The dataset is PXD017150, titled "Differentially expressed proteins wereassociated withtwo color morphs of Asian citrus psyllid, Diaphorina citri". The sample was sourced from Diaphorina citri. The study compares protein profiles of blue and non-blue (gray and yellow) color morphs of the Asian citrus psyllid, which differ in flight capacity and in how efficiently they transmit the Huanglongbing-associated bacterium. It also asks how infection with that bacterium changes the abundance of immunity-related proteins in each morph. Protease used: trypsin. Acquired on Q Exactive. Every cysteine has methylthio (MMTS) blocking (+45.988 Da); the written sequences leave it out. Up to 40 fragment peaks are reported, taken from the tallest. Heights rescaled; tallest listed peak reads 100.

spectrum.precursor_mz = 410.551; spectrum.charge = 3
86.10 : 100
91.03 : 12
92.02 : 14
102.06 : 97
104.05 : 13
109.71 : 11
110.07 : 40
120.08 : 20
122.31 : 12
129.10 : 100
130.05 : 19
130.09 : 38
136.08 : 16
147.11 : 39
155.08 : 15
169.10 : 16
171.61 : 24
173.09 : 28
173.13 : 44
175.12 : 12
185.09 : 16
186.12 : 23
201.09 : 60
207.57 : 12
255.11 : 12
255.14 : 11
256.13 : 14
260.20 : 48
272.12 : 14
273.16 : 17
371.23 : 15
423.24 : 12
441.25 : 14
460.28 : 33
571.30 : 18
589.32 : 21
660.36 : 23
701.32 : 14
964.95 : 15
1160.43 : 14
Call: GKSPAEAEAELK
Confidence: secure
Runners-up: none
PTMs: none
Molecular formula: C52H88N14O20
Monoisotopic mass: 1228.6299 Da
From protein: Glucose-6-phosphate isomerase (LOC103514039, A0A1S3DAU5)
Residues: 446-457
Species: Diaphorina citri
Residues the ladder does not order: G1-K2, P4-A5, A9-E10
Peaks accounted for:
immonium L/I	86.10
immonium E	102.06
y1-18	129.10
y1-17	130.09
y1	147.11
b2-17	169.10
int. AE-28	173.09
int. SP	185.09
b2	186.12
int. AE	201.09
b3-18	255.14
b3-17	256.13
y2	260.20
int. AEA	272.12
b3	273.16
y3-18	371.23
b5-18	423.24
b5	441.25
y4	460.28
y5-18	571.30
y5	589.32
y6	660.36